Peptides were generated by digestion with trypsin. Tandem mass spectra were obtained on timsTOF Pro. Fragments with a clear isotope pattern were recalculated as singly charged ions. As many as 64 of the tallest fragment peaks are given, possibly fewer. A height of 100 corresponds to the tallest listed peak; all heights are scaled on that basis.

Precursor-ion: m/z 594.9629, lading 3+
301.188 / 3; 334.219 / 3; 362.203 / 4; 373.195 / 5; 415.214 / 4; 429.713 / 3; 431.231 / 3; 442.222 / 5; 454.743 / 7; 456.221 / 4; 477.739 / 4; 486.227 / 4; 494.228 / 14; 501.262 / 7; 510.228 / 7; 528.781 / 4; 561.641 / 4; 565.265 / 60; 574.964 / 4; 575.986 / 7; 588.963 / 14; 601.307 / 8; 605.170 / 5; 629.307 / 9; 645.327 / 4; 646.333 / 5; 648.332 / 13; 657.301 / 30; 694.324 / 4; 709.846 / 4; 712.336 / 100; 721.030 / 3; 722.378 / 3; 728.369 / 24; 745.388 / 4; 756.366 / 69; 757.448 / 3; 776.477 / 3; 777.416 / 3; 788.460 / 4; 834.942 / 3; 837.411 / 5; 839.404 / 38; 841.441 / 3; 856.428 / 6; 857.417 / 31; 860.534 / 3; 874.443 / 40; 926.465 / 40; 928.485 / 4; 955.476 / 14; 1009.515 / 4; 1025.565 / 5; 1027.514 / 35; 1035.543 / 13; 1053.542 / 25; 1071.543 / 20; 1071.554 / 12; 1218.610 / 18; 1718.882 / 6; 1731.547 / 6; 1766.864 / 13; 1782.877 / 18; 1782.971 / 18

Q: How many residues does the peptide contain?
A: Its length is 15 residues.

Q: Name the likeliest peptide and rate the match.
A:
1. GIHDSFVTK[+86.0368]FAEAM[+15.9949]K - 90%

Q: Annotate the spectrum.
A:
y_3-CH4SO 301.19
y_4 494.23
b_5 510.23
y_5 565.27
precursor-H2O^3 588.96
b_10-NH3^2 601.31
a_6 629.31
b_11^2 645.33
y_6-CH4SO 648.33
b_6 657.30
y_6-H2O 694.32
b_12^2 709.85
y_6 712.34
a_7 728.37
b_7 756.37
b_8-H2O 839.40
b_8 857.42
y_7 926.47
y_8-H2O 1009.52
y_8 1027.51
b_9-H2O 1053.54
b_9 1071.54
b_10 1218.61
precursor 1782.88

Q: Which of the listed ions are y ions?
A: y4, y5, y6, y7 and y8.

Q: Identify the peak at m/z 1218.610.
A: The ion b_10 gives the peak at m/z 1218.610; it corresponds to the first 10 residues (GIHDSFVTKF), charge 1+.

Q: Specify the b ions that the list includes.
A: b5, b6, b7, b8, b9, b10, b11 and b12.